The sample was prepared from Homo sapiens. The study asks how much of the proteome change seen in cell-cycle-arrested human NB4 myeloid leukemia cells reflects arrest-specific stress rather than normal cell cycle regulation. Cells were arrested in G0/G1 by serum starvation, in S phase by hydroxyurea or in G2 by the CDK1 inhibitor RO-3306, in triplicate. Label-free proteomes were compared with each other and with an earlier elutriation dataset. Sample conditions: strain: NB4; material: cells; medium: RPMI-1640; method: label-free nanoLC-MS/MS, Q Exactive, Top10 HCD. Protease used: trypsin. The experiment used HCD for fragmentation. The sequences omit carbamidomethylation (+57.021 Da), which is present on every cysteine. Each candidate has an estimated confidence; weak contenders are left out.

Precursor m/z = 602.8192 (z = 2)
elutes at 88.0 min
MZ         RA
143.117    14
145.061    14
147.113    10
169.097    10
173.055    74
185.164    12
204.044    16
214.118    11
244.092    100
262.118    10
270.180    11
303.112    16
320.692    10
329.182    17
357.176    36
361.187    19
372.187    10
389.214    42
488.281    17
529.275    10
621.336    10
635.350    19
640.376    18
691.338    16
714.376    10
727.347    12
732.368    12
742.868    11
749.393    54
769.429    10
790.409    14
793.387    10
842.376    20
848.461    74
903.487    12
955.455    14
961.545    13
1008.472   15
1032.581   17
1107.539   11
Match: (+43.01)-EAIVNFVNQK
Reliability: confident, 99%
Mods: carbamylation on the N-terminus; Species: Homo sapiens; Precursor neutral mass: 1203.624 Da; Residues whose order the peaks leave open: N8-Q9
Fragment assignments:
- b2, 244.092
- b1, 173.055
- y7, 848.461
- y6, 749.393
- y3, 389.214
- b3, 357.176
- y5, 635.350
- int VNF, 361.187
- a3, 329.182
- y9, 1032.581
- y4, 488.281
- a1, 145.061
- y8, 961.545
- y6-NH3, 732.368
- int VN, 214.118
- y1, 147.113
- int NF, 262.118
- y3-NH3, 372.187